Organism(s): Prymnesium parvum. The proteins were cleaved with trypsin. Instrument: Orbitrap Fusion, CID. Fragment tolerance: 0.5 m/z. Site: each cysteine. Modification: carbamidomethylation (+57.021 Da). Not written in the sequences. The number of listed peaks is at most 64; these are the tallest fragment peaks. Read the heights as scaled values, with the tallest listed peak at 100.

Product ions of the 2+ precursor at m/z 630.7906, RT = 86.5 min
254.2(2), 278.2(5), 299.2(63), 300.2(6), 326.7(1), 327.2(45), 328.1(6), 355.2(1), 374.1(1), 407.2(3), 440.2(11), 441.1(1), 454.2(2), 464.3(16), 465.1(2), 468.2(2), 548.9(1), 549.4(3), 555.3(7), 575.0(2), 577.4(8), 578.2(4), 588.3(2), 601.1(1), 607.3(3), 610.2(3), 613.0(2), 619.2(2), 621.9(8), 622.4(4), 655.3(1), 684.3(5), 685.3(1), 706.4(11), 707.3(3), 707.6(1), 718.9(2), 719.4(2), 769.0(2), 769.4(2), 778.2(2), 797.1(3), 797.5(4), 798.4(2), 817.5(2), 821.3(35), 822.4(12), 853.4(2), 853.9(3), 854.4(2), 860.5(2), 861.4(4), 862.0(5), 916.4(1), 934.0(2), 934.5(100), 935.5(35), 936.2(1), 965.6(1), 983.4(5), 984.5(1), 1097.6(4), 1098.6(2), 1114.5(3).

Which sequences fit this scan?
1. YYLDELGEMK (prob. 99%)

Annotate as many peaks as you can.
{"y2": 278.2, "a2": 299.2, "b2": 327.2, "y3": 407.2, "b3": 440.2, "b3 isotope": 441.1, "y4": 464.3, "y4 isotope": 465.1, "y9++": 549.4, "b4": 555.3, "y5": 577.4, "y5 isotope": 578.2, "parent-H2O++": 621.9, "b5": 684.3, "b5 isotope": 685.3, "y6": 706.4, "y6 isotope": 707.3, "b6": 797.5, "b6 isotope": 798.4, "y7": 821.3, "y7 isotope": 822.4, "b7": 854.4, "y8": 934.5, "y8 isotope": 935.5, "b8": 983.4, "b8 isotope": 984.5, "y9": 1097.6, "y9 isotope": 1098.6, "b9": 1114.5}

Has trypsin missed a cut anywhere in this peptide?
None were missed.

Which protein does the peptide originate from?
Transmembrane protein 242 (AB1Y20_000920, A0AB34K6A3), residues 181 to 190.

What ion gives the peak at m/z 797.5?
mz=797.5; ion=b6; description=the first 6 residues (YYLDEL), charge 1+

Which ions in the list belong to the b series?
b2, b3, b4, b5, b6, b7, b8 and b9.